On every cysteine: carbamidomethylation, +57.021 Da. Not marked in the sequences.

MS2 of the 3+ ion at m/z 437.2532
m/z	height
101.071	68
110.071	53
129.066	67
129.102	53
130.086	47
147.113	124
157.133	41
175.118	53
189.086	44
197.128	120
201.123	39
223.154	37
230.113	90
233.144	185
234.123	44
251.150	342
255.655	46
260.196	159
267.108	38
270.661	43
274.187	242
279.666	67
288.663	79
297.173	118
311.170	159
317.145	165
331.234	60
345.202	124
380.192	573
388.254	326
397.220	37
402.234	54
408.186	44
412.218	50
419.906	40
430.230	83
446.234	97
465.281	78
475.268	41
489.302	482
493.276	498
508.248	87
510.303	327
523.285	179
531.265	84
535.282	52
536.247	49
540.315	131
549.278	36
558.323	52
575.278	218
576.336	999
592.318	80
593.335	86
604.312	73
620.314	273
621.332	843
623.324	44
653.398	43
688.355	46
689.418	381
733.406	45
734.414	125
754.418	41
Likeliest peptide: LHEIQISTGAIK 0.99
Mods: none
Formula: C58H100N16O18
Backbone bonds with an ion: 10 of 11
Order not shown by the fragments: L1-H2
Fragment ions: imm(Q) at 101.071, imm(H) at 110.071, int(GA) at 129.066, y1-H2O at 129.102, y1-NH3 at 130.086, y1 at 147.113, int(ST) at 189.086, int(IS) at 201.123, a2 at 223.154, int(TGA) at 230.113, b2 at 251.150, y2 at 260.196, int(HE) at 267.108, y6-H2O++ at 279.666, b5++ at 311.170, int(STGA) at 317.145, y3 at 331.234, b3 at 380.192, y4 at 388.254, int(QIST) at 430.230, a4 at 465.281, b4-H2O at 475.268, y5 at 489.302, b4 at 493.276, int(HEIQ) at 508.248, y6-H2O at 558.323, y6 at 576.336, a5 at 593.335, b5-NH3 at 604.312, b5 at 621.332, y7 at 689.418, b6 at 734.414

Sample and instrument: Recorded for this sample: run type: standard. For these spectra the fragmentation method was HCD. Origin: chemical peptide synthesis.